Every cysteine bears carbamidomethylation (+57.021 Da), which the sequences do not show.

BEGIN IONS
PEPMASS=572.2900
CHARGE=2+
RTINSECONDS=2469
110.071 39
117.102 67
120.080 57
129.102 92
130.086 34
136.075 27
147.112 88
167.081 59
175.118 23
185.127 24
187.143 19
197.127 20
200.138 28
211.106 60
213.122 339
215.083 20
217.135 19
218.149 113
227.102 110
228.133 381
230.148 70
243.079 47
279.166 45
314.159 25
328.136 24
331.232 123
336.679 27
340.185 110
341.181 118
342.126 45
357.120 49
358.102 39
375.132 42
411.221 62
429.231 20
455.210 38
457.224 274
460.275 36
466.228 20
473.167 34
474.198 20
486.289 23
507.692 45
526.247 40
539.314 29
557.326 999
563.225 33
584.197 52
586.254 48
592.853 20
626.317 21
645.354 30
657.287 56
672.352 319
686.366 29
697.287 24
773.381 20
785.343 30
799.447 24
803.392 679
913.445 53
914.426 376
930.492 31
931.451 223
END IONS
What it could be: {"(+42.01)-AVQMDPELAK": "probable, 90%"}
Mods: acetylation on the N-terminus; Molecular formula: C49H82N12O17S; Precursor error: +1.1 ppm; Backbone bonds with an ion: 8 of 9; From protein: Protein AAR2 homolog (AAR2, Q9Y312); Species: Homo sapiens; Precursor neutral mass: 1142.565 Da; Order not fixed by the main ion series: A1-V2
Fragment matches: 129.102 y1-H2O, 130.086 y1-NH3, 147.112 y1, 185.127 a2, 200.138 y2-H2O, 213.122 b2, 218.149 y2, 227.102 internal PE, 228.133 internal VQ, 279.166 y5^2+, 331.232 y3, 336.679 y6^2+, 340.185 internal PEL, 341.181 b3, 342.126 internal DPE, 375.132 internal QMD, 411.221 internal PELA, 455.210 internal DPEL, 457.224 y8-H2O^2+, 460.275 y4, 466.228 y8^2+, 473.167 internal MDPE, 474.198 internal VQMD, 539.314 y5-H2O, 557.326 y5, 672.352 y6, 803.392 y7, 913.445 y8-H2O, 914.426 y8-NH3, 931.451 y8

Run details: Sample from Homo sapiens. Peptide fragmentation: HCD.